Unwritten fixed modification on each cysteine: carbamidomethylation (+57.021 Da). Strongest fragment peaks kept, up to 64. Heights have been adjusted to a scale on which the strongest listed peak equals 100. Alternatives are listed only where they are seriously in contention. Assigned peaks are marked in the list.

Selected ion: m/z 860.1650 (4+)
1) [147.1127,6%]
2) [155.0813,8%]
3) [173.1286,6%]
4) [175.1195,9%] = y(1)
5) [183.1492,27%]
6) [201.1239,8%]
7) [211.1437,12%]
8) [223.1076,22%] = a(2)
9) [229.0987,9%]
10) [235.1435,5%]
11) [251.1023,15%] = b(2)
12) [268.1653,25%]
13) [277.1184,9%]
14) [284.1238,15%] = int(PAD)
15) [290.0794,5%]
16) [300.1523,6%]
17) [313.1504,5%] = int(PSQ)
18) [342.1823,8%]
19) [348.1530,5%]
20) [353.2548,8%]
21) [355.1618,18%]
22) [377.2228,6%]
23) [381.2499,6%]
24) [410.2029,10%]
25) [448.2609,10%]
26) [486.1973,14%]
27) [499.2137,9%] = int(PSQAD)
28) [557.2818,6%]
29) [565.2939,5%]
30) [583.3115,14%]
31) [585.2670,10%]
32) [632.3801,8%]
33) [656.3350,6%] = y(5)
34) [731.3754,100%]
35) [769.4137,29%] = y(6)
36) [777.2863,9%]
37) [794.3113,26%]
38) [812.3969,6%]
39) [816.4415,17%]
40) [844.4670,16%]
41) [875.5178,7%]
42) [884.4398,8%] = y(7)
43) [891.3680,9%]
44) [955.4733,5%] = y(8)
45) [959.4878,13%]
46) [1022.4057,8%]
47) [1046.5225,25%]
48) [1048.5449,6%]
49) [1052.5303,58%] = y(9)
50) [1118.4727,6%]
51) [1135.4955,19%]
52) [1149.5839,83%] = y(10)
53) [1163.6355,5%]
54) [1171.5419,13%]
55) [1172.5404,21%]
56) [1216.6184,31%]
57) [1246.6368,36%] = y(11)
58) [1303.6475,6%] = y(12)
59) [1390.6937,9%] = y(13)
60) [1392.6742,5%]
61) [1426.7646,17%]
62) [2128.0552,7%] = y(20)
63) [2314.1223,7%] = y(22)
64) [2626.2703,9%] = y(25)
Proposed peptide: SYIEGYVPSQADVAVFEAVSGPPPADLCHALR + a sodium ion in place of a proton (+21.982 Da) (site open) (40%); alternatively something unlisted (60%)

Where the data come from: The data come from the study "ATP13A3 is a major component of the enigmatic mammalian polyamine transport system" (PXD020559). The sample was sourced from Cricetulus griseus. Sample conditions: strain: CHO cells; material: cells; extract: membrane fraction. Proteins were digested with trypsin. The spectra were recorded on Q Exactive HF. The software merged each recognised isotope cluster into one peak at charge 1.